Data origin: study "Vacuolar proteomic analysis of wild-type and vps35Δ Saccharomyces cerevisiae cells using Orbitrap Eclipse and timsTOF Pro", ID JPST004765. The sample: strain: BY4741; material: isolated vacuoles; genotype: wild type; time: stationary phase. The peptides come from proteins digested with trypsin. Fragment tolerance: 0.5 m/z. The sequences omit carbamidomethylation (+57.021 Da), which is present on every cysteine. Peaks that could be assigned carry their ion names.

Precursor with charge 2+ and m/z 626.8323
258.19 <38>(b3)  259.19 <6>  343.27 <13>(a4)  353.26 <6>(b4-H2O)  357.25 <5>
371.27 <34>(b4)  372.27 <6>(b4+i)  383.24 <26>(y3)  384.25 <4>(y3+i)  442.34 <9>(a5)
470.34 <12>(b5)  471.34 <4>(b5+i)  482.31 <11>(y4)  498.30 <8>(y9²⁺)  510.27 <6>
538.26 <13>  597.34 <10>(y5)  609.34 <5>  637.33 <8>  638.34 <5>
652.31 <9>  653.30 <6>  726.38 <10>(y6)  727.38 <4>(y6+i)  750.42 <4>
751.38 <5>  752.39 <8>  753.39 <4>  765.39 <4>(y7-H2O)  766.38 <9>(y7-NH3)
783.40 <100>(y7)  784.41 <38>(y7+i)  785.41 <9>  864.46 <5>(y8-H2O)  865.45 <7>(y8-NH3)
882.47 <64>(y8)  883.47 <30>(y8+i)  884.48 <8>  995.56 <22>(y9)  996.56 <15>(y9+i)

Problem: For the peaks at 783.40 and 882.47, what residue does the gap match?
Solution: Gap of 99.07 observed, consistent with residue mass 99.07 for valine (V).

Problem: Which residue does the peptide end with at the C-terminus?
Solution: L/I, that is, leucine or isoleucine.

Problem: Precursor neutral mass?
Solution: Neutral mass = 2 × (m/z − 1.00728) = 1251.650 Da.

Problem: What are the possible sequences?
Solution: TGVIVGEDVHNL, probability 0.99

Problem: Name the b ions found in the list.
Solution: b3, b4 and b5.

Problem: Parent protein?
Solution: Fructose-bisphosphate aldolase (FBA1, P14540), residues 11 to 22.